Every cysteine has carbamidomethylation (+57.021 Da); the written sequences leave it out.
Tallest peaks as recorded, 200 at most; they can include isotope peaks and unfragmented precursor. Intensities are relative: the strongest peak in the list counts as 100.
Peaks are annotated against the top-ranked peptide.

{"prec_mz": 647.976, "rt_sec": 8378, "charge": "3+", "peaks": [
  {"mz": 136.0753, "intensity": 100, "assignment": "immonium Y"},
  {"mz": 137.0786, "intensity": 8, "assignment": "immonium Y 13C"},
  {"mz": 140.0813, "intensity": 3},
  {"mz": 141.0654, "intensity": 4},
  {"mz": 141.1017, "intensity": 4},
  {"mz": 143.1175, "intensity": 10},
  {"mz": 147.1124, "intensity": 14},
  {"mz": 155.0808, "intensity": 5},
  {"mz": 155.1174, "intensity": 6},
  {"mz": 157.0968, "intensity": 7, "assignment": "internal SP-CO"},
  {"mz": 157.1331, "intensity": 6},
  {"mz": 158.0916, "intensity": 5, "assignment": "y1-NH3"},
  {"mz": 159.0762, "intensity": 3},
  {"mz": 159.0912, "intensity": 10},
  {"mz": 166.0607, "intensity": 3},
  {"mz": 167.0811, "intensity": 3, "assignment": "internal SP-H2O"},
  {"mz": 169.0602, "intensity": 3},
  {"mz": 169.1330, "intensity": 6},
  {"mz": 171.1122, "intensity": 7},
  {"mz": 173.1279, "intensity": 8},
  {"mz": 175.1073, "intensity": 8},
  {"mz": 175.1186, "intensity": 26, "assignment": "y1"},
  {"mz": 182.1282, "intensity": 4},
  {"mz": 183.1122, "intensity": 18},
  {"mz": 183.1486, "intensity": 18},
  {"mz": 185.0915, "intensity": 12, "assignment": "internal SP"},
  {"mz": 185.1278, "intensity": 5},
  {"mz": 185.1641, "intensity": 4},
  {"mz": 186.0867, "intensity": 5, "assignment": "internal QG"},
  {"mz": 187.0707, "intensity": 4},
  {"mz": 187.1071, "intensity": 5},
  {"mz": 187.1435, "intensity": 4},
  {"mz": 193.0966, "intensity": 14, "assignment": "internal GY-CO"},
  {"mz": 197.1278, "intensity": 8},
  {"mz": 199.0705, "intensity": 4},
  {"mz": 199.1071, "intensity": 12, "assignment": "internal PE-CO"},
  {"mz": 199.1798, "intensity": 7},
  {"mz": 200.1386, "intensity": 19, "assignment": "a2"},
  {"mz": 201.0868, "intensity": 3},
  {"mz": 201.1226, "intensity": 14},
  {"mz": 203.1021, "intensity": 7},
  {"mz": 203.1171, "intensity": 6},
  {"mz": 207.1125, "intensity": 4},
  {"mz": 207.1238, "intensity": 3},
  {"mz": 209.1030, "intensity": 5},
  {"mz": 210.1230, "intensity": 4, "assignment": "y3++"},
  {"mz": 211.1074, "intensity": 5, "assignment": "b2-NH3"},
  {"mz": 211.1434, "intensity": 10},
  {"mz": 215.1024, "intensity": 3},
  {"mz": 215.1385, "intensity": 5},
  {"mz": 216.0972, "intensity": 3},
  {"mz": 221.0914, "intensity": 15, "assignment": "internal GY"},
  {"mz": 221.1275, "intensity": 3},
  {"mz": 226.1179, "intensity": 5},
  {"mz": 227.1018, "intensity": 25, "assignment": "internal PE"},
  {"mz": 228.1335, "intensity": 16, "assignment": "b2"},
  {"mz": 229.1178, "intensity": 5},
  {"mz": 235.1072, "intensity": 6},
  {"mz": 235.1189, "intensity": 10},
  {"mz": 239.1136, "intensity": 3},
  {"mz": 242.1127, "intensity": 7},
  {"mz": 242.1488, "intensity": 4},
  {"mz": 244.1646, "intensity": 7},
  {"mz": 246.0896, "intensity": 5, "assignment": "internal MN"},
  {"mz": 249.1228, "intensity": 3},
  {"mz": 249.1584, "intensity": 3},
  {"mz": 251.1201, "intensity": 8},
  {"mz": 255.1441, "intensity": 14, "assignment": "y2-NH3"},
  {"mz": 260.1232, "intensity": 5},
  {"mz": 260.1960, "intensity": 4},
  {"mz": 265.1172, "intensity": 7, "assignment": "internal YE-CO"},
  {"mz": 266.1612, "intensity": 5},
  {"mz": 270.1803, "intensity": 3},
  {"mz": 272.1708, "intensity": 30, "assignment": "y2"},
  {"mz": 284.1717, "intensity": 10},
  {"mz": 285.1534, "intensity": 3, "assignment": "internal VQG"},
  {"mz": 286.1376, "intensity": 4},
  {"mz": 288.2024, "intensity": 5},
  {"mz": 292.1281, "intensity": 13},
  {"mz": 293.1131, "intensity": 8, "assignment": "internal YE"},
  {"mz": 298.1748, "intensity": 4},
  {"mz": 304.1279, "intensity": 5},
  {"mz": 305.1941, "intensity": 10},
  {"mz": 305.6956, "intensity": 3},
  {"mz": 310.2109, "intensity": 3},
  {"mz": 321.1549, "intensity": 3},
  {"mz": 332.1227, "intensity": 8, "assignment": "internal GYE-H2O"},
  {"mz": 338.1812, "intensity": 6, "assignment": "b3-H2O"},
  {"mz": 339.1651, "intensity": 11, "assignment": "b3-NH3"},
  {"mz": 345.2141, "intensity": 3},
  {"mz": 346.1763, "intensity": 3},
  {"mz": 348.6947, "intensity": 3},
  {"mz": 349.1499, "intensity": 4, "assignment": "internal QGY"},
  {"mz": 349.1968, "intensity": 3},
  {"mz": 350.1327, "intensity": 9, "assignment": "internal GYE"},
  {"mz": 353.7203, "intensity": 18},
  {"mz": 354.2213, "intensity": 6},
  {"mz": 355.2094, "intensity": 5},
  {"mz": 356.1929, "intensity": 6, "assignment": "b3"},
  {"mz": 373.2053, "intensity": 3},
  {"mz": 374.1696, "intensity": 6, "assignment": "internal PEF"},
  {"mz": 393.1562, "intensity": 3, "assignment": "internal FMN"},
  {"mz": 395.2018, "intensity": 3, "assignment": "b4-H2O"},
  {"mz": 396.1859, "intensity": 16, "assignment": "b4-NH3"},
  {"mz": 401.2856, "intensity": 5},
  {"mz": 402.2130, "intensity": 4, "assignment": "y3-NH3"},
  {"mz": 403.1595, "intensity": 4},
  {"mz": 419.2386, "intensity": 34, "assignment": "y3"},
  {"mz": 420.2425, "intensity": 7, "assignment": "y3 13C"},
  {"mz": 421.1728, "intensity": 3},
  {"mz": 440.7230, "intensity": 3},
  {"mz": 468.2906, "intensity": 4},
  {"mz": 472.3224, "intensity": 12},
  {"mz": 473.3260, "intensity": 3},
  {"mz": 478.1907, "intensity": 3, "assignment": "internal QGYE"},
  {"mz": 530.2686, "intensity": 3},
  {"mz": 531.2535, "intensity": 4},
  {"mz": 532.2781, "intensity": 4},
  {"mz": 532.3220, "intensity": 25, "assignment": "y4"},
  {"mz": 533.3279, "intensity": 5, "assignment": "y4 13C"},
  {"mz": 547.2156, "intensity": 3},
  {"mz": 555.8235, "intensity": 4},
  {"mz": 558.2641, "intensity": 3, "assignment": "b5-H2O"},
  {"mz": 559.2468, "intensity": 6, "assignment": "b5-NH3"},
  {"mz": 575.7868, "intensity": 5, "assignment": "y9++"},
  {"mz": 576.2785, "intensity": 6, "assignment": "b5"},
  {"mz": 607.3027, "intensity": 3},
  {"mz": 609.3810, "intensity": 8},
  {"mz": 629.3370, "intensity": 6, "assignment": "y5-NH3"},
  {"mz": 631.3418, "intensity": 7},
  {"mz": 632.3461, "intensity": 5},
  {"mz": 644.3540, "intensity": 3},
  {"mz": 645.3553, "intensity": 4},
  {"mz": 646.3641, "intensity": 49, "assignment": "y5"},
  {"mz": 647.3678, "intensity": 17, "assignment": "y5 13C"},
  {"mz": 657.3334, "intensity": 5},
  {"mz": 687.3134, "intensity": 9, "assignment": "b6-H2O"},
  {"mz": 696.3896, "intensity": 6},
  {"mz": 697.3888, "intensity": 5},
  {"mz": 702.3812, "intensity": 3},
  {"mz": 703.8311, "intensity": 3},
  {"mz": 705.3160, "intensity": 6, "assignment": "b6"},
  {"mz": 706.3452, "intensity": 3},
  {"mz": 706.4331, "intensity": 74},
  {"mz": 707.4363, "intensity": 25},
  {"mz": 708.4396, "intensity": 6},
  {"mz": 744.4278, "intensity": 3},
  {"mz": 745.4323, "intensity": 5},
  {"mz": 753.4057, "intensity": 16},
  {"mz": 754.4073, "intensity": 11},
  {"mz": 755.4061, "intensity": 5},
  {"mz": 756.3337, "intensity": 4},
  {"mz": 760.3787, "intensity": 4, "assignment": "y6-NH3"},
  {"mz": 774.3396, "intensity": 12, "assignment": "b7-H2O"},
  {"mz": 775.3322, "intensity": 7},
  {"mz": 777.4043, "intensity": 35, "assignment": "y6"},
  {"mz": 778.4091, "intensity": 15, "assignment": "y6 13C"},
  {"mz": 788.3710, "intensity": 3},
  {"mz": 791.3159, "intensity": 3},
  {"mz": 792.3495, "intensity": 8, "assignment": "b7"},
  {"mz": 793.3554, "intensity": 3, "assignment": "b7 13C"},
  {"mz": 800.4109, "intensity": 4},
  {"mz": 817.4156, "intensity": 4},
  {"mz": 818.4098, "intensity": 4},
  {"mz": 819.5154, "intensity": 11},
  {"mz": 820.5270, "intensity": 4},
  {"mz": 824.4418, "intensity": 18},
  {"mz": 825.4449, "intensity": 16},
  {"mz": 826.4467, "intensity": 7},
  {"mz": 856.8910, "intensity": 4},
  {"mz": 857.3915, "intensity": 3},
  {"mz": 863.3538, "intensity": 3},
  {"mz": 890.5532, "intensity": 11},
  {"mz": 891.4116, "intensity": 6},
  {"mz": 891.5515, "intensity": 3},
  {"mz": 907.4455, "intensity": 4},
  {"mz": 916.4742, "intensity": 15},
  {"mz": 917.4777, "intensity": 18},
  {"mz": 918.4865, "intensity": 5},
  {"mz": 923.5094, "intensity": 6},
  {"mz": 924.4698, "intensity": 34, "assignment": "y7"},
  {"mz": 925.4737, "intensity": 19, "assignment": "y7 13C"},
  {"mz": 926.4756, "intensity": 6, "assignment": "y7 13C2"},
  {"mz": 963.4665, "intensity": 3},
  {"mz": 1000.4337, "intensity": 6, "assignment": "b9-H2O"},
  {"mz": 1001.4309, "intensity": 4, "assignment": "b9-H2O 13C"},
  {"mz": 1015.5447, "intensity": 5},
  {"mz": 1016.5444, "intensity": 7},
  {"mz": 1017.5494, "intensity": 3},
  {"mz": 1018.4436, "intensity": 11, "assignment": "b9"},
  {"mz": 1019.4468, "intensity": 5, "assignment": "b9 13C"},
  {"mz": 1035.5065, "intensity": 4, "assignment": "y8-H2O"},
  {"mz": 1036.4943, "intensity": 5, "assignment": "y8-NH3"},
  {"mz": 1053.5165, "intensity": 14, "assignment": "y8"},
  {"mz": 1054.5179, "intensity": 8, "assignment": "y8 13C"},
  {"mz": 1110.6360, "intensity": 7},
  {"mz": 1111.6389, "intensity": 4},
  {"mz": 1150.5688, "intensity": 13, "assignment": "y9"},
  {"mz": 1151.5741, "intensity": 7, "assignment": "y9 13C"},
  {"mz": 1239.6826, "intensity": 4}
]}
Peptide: QVQGYESPEFMNLFPR
ID confidence: very strong
Lower-ranked matches: nothing close
Modified residues: none
Elemental formula: C88H128N22O26S
Share of listed intensity explained: 48%
Bond coverage: 13 of 15
Protein: Macrophage-capping protein (CAPG, A0A671VU84)
Location: 113-128
Observed mass: 1940.906 Da

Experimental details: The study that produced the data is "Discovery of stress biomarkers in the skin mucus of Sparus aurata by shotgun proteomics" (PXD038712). The sample derives from Sparus aurata. Sample conditions: material: skin mucus; treatment: hypoxia. Proteins were subjected to digestion with trypsin. MS/MS acquired on Q Exactive.